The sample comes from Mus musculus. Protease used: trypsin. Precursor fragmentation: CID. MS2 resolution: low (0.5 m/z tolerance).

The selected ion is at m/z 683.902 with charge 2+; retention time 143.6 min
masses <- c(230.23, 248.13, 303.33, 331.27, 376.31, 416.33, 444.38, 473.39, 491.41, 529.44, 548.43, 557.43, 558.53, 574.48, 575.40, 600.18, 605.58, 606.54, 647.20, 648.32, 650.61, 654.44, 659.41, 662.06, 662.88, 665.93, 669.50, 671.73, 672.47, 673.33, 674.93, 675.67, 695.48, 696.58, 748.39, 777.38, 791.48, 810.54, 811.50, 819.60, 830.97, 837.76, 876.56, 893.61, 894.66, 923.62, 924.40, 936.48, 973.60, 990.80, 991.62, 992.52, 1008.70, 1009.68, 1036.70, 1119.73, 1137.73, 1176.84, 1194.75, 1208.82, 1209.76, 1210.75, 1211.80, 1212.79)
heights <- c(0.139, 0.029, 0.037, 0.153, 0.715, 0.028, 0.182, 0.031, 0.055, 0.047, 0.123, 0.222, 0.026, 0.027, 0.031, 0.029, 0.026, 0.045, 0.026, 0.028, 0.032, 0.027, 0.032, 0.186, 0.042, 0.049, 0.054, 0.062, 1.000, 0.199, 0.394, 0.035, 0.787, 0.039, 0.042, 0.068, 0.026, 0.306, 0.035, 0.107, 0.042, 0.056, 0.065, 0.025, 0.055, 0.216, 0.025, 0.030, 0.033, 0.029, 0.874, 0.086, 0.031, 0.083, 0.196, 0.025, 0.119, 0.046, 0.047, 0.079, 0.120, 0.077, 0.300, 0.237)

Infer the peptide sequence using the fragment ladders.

Converting the precursor at m/z 683.902 (2+) to neutral mass gives 1365.789 Da.

y series from the C-terminal end, starting value H2O + H+ (19.018):
y1 376.31: +357.29 = K(+229.16)
y2 491.41: +115.10 = D
y3 548.43: +57.02 = G
y4 695.48: +147.05 = F
y5 810.54: +115.06 = D
y6 923.62: +113.08 = L/I
y7 1036.70: +113.08 = L/I
From the last y ion to the intact peptide (MH+): 330.10 = T with the terminal +229.16

Take a proton (1.007) as the start and read the b series from the N-terminus:
b1 331.27: +330.26 = T with the terminal +229.16
b2 444.38: +113.11 = L/I
b3 557.43: +113.05 = L/I
b4 672.47: +115.04 = D
b5 819.60: +147.13 = F
b6 876.56: +56.96 = G
b7 991.62: +115.06 = D
Delta mass, final b ion to full peptide (MH+ minus water): 357.17 = K(+229.16)

The assignment is [TMT6plex]-TLLDFGDK[TMT6plex], and calculation gives its mass as 1365.791 Da. The steps do not tell L from I, so the letters chosen there are not shown by the ladders.

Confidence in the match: confident, 99%
Fragment matches: 376.31 = y1, 491.41 = y2, 548.43 = y3, 695.48 = y4, 810.54 = y5, 923.62 = y6, 1036.70 = y7, 331.27 = b1, 444.38 = b2, 557.43 = b3, 672.47 = b4, 819.60 = b5, 876.56 = b6, 991.62 = b7, 473.39 = y2-18, 654.44 = b4-18, 973.60 = b7-18, 303.33 = a1, 416.33 = a2, 529.44 = a3, 674.93 = precursor-18(2+), 558.53 = b3 iso1, 673.33 = b4 iso1, 696.58 = y4 iso1, 811.50 = y5 iso1, 992.52 = b7 iso1